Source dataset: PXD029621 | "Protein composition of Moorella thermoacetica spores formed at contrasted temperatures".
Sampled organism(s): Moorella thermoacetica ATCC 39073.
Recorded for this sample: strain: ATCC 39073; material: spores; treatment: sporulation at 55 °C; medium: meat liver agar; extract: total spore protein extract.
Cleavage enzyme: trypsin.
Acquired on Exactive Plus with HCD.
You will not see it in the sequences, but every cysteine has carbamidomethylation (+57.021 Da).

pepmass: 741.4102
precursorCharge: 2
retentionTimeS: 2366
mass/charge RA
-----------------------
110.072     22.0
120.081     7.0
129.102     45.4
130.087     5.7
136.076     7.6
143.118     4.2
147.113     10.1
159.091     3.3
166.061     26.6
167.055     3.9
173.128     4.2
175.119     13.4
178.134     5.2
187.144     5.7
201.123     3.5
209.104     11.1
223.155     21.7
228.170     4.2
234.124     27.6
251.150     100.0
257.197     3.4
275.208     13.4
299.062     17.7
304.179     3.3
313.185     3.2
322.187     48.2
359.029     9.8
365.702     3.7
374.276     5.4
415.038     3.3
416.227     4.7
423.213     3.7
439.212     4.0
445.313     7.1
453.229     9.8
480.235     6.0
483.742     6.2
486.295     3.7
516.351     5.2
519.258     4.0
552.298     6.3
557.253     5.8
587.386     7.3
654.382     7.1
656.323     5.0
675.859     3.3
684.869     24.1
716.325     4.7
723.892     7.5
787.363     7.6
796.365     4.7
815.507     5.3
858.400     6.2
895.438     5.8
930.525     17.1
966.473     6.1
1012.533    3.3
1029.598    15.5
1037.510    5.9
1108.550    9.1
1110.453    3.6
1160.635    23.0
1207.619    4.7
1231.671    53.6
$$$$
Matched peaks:
y1+: 147.11
y2+: 275.21
y3+: 374.28
y4+: 445.31
y5+: 516.35
y6+: 587.39
y9+: 930.53
y10+: 1029.60
y11+: 1160.64
y12+: 1231.67
y13++: 684.87
b2+: 251.15
b3+: 322.19
b4+: 453.23
b5+: 552.30
b7+: 796.37
b8+: 895.44
b9+: 966.47
b9++: 483.74
b10+: 1037.51
b10++: 519.26
b11+: 1108.55
b12+: 1207.62
y1-H2O+: 129.10
y1-NH3+: 130.09
y2-H2O+: 257.20
y13-H2O++: 675.86
b3-H2O+: 304.18
b8-H2O++: 439.21
a2+: 223.16
HA internal: 209.10
VK internal: 228.17
VAAA internal: 313.19
imm. H: 110.07
Match: LHAMVDEVAAAVKK
Match confidence: confident, 99%
Mods: none
Mass error: -0.9 ppm
Matched intensity: 70%
Backbone bonds with an ion: 12 of 13